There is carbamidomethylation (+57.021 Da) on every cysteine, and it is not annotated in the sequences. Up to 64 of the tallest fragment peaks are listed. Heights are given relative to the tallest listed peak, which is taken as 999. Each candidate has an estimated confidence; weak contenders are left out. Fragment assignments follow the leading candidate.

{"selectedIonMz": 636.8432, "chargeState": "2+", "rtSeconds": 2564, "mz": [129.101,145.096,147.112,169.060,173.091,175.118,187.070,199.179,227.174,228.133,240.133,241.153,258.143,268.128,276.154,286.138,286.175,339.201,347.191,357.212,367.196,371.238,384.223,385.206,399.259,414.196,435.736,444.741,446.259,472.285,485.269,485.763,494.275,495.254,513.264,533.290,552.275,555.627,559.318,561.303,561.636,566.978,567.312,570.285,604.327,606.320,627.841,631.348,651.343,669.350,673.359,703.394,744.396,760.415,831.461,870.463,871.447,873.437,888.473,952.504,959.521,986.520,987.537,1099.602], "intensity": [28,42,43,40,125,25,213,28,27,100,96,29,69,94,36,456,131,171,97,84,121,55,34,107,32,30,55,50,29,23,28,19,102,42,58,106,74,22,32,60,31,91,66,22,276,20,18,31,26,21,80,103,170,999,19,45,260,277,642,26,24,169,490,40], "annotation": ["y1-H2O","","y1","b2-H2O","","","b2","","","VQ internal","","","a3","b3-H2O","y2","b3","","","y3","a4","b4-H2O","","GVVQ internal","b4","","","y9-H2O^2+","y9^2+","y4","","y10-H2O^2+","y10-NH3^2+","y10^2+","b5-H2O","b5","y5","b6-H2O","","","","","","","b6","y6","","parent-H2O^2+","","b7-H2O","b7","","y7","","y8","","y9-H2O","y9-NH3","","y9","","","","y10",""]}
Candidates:
  EGVVQGVASVAEK (99%)
Mods: none | Elemental formula: C54H93N15O20 | Monoisotopic mass: 1271.6721 Da | Matched intensity: 72% | Bonds covered: 11 of 12 | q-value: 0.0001
Another precursor seems to contribute: TALLEANSTPVR (2+), giving b2 173.091, y1 175.118, b3 286.175, y3 371.238, b4 399.259, y4 472.285, y5 559.318, y6 673.359, y7 744.396, y8 873.437, y9 986.520, y10 1099.602

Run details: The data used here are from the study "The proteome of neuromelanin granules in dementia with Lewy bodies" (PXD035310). The sample material stems from Homo sapiens. Exploratory study of the proteome of neuromelanin granules and the surrounding substantia nigra tissue, isolated by laser microdissection from post-mortem brains of dementia with Lewy bodies cases and healthy controls. Global label-free data-dependent proteomics was validated by targeted parallel reaction monitoring. The proteins underwent trypsin digestion. Peptides were fragmented with HCD and the spectra were recorded on Orbitrap Fusion Lumos.